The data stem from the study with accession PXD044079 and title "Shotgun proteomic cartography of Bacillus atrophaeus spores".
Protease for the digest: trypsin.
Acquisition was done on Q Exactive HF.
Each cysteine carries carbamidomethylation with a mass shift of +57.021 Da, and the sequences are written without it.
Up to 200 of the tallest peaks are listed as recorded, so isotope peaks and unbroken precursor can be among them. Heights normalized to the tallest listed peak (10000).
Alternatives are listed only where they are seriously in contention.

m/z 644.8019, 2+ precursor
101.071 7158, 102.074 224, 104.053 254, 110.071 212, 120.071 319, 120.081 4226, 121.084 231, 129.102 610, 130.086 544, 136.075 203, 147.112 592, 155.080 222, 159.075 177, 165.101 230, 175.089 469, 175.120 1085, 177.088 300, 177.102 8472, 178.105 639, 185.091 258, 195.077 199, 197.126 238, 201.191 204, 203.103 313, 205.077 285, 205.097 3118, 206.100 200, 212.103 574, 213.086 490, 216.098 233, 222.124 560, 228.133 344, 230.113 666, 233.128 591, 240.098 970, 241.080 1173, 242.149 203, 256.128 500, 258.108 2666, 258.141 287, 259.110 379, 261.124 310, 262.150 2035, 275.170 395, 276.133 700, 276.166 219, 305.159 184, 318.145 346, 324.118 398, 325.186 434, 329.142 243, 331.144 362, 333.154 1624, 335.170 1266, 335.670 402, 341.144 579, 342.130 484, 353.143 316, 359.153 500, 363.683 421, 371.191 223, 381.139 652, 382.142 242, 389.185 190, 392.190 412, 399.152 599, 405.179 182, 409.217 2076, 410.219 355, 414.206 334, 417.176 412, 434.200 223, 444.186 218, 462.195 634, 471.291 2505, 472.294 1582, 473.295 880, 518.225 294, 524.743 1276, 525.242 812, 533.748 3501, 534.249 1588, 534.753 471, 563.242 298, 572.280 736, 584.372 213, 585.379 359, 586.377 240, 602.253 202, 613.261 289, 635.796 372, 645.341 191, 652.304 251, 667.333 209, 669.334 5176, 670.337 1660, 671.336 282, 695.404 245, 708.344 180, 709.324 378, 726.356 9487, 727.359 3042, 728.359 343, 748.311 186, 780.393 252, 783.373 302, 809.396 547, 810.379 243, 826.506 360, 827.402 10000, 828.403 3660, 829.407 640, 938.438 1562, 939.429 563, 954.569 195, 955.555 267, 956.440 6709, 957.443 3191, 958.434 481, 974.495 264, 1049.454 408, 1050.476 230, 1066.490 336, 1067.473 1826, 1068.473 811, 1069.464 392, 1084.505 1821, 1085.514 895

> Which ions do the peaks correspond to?
y1+ = 175.120; y2+ = 262.150; y3+ = 409.217; y4+ = 572.280; y5+ = 669.334; y5++ = 335.170; y6+ = 726.356; y6++ = 363.683; y7+ = 827.402; y7++ = 414.206; y8+ = 956.440; y9+ = 1084.505; b2+ = 205.097; b3+ = 333.154; b4+ = 462.195; b5+ = 563.242; y3-NH3+ = 392.190; y5-NH3+ = 652.304; y6-H2O+ = 708.344; y6-NH3+ = 709.324; y7-H2O+ = 809.396; y7-NH3+ = 810.379; y8-H2O+ = 938.438; y9-H2O+ = 1066.490; y9-NH3+ = 1067.473; y9-H2O++ = 533.748; b4-H2O+ = 444.186; b6-H2O+ = 602.253; a2+ = 177.102; a3+ = 305.159; a4+ = 434.200; prec-H2O++ = 635.796; internal-GP = 155.080; internal-TG = 159.075; internal-QE-CO = 230.113; internal-PY-CO = 233.128; internal-QE-H2O = 240.098; internal-TGP = 256.128; internal-QE = 258.108; internal-PY = 261.124; internal-FQ = 276.133; internal-GPY = 318.145; internal-QET-H2O = 341.144; internal-QET = 359.153; immonium Q = 101.071; immonium F = 120.081; immonium Y = 136.075; immonium Q isotope = 102.074; immonium F isotope = 121.084; a2+ isotope = 178.105; b2+ isotope = 206.100; internal-QE isotope = 259.110; y5++ isotope = 335.670; y3+ isotope = 410.219; y9-H2O++ isotope = 534.249; y9-H2O++ 2nd isotope = 534.753; y5+ isotope = 670.337; y5+ 2nd isotope = 671.336; y6+ isotope = 727.359; y6+ 2nd isotope = 728.359; y7+ isotope = 828.403; y7+ 2nd isotope = 829.407; y8+ isotope = 957.443; y9-NH3+ isotope = 1068.473; y9+ isotope = 1085.514

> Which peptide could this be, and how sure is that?
1. GFQETGPYFSR - 99%

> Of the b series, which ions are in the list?
b2, b3, b4 and b5.

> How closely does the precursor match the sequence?
The theoretical m/z is 644.8015, which gives an error of +0.7 ppm.

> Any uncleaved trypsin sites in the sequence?
None.

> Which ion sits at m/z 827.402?
mz=827.402; ion=y7+; description=the last 7 residues (TGPYFSR), charge 1+